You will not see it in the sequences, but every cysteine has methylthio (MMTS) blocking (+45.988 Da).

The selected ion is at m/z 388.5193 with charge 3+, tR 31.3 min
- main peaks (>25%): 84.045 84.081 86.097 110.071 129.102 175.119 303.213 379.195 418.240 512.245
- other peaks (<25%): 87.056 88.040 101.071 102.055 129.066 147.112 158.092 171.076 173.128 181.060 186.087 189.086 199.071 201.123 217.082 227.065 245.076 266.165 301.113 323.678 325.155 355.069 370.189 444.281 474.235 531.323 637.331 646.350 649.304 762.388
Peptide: TDGQIHSYSR
Confidence: very strong
Modified residues: none; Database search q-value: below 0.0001; Order not fixed by the main ion series: T1-D2, G3-Q4, S7-S9
Peak labels: immonium Q-NH3 at 84.045, immonium L/I at 86.097, immonium D at 88.040, immonium Q at 101.071, immonium H at 110.071, y1-NH3 at 158.092, y1 at 175.119, a2 at 189.086, b2-H2O at 199.071, b2 at 217.082, int. DGQ at 301.113, y5 2+ at 325.155, y8 2+ at 474.235, y4 at 512.245, y5 at 649.304, y6 at 762.388

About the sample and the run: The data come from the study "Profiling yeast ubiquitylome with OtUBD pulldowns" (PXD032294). Sample: Saccharomyces cerevisiae. Recorded for this sample: material: whole cell lysate, affinity pulldown eluate; medium: YPD; time: mid-exponential phase. Digestion was done with trypsin. Acquisition was done on Q Exactive.